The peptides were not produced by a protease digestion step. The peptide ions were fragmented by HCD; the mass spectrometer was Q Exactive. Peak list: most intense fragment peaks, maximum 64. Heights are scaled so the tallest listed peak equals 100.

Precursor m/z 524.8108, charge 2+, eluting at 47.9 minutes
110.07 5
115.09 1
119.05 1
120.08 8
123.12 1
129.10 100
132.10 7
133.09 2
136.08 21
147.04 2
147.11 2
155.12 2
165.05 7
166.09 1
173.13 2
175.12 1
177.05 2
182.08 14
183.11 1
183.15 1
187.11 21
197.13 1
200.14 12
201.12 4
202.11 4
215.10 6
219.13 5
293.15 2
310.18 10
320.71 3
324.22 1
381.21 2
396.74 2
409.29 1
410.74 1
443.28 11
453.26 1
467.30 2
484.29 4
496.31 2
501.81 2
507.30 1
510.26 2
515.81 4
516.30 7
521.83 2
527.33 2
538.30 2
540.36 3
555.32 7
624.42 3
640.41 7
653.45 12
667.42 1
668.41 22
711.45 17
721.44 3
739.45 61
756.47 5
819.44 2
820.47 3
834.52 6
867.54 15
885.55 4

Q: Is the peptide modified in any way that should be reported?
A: No modifications to list.

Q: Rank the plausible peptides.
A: DVIRALAKY
P(correct): 99%

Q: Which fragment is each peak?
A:
* 739.45 = b7
* 668.41 = b6
* 187.11 = a2
* 136.08 = Y immonium
* 711.45 = a7
* 867.54 = b8
* 182.08 = y1
* 200.14 = int. AK
* 310.18 = y2
* 516.30 = precursor-NH3^2
* 640.41 = a6
* 555.32 = b5
* 215.10 = b2
* 834.52 = y7
* 515.81 = precursor-H2O^2
* 484.29 = b4
* 721.44 = y6
* 293.15 = y2-NH3
* 381.21 = y3
* 467.30 = y8^2
* 538.30 = b5-NH3
* 527.33 = a5

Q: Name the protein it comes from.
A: Ankyrin repeat domain-containing protein 45 (ANKRD45, Q5TZF3), residues 91 to 99.

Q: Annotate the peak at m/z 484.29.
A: m/z: 484.29 | Ion: b4 | Description: the first 4 residues (DVIR), charge 1+